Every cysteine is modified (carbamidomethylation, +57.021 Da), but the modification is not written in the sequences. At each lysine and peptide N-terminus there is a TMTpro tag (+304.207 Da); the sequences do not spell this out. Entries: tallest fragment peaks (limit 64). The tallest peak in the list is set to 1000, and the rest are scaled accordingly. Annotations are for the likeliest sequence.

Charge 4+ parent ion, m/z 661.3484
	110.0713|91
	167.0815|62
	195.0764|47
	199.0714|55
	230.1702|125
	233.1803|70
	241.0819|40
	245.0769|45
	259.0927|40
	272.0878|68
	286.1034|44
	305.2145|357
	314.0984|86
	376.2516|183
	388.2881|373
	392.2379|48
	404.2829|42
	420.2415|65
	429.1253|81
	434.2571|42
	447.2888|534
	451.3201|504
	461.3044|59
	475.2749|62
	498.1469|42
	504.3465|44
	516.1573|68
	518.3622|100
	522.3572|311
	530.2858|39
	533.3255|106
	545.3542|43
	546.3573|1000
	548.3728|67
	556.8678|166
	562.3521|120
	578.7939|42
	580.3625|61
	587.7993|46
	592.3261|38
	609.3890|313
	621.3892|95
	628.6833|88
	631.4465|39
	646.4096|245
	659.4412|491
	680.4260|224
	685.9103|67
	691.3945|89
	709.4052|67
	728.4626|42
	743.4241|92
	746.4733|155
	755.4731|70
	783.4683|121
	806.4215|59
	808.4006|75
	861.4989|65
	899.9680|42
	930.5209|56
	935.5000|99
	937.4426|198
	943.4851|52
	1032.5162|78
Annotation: {"451.32": "y1", "522.36": "y2", "609.39": "y3", "680.43": "y4", "556.87": "y5++", "621.39": "y6++", "685.91": "y7++", "743.42": "y8++", "376.25": "b1", "447.29": "b2", "546.36": "b3", "659.44": "b4", "746.47": "b5", "861.50": "b6", "504.35": "y2-H2O", "899.97": "y11-H3PO4++", "943.49": "y12-H3PO4++", "728.46": "b5-H2O", "930.52": "b7-H3PO4", "518.36": "a3", "631.45": "a4", "241.08": "EE-H2O internal", "245.08": "ED internal", "259.09": "EE internal", "562.35": "EK internal", "691.39": "EEK internal", "806.42": "DEEK internal", "305.21": "whole tag"}
Candidate sequences:
* AAVLSDS(+79.97)EDEEKASAK | secure
Modifications: phosphorylation on S7 | Calculated mass: 2641.3669 Da | Stretches of unproven order: S7-E8

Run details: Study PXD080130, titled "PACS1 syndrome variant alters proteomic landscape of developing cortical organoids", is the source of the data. The sample was taken from Homo sapiens. Sample details: material: cortical organoids. Peptides were produced with trypsin as the protease. Instrument: Orbitrap Fusion Lumos; fragmentation: HCD.